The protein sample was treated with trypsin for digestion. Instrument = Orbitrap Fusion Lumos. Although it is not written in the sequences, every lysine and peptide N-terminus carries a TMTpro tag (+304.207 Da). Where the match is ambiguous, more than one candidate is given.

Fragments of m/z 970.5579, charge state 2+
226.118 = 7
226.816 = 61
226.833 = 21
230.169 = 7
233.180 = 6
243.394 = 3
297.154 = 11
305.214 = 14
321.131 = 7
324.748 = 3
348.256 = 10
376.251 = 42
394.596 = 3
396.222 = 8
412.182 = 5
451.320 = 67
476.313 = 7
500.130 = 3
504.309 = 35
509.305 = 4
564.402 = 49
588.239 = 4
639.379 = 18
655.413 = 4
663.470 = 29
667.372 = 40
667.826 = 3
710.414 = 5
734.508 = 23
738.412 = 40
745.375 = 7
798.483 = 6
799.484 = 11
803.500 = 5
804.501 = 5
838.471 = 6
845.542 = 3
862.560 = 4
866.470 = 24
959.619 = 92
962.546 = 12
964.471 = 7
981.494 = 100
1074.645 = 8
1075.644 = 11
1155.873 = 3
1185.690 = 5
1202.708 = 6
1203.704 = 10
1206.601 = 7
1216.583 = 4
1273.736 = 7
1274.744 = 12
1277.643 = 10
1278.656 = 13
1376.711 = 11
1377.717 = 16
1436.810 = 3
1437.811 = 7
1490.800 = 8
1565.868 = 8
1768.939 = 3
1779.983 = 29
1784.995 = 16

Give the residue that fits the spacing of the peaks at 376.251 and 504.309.
A residue mass of 128.059, that of glutamine (Q), matches the observed gap of 128.058.

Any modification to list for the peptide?
No, none.

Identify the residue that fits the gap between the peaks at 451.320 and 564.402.
The match is leucine or isoleucine (L/I): gap 113.082, residue mass 113.084.

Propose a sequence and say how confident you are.
AQYAQDPQAVLK (prob. 99%)

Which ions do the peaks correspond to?
226.118 -> internal PQ | 297.154 -> internal PQA | 305.214 -> intact tag | 348.256 -> a1 | 376.251 -> b1 | 396.222 -> internal PQAV | 412.182 -> internal AQDP | 451.320 -> y1 | 476.313 -> a2 | 504.309 -> b2 | 509.305 -> internal PQAVL | 564.402 -> y2 | 639.379 -> a3 | 663.470 -> y3 | 667.372 -> b3 | 710.414 -> a4 | 734.508 -> y4 | 738.412 -> b4 | 838.471 -> a5 | 845.542 -> y5-NH3 | 862.560 -> y5 | 866.470 -> b5 | 959.619 -> y6 | 964.471 -> b6-NH3 | 981.494 -> b6 | 1074.645 -> y7 | 1075.644 -> y7 iso1 | 1202.708 -> y8 | 1206.601 -> b8 | 1273.736 -> y9 | 1277.643 -> b9 | 1278.656 -> b9 iso1 | 1376.711 -> b10 | 1377.717 -> b10 iso1 | 1436.810 -> y10

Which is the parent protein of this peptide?
Tryptophan--tRNA ligase (trpS, Q6MQG1), residues 292 to 303.

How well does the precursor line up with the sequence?
The expected m/z is 970.5585, making the error -0.6 ppm.

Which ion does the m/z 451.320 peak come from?
m/z: 451.320 | Ion: y1 | Description: the last residue (K), charge 1+

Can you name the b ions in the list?
b1, b2, b3, b4, b5, b6, b8, b9 and b10.